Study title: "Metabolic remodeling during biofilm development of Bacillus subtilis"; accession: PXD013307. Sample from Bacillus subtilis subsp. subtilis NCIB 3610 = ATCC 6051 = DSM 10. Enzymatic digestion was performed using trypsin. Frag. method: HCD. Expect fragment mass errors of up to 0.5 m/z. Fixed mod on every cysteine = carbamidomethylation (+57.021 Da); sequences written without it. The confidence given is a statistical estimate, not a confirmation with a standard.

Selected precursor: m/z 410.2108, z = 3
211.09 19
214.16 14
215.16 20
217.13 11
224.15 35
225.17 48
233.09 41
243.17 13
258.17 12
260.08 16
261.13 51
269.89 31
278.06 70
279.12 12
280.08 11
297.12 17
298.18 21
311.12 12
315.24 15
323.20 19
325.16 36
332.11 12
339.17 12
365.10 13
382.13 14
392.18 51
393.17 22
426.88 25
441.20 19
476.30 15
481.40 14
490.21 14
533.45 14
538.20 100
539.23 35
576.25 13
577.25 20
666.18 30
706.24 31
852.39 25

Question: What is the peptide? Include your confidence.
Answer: YNVWKPYMK
Estimated confidence: 0.99

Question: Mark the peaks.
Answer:
y3	441.20
y4	538.20
y4²⁺	269.89
y5	666.18
y6	852.39
y6²⁺	426.88
y8²⁺	533.45
b2-H2O or y2-H2O	260.08
y2 or b2	278.06
y7²⁺ or b7²⁺	476.30
y4 isotope	539.23

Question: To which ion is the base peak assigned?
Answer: What appears at m/z 538.20 is y4, namely the last 4 residues (PYMK), charge 1+.

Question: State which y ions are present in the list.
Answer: y3, y4, y5, y6 and y8.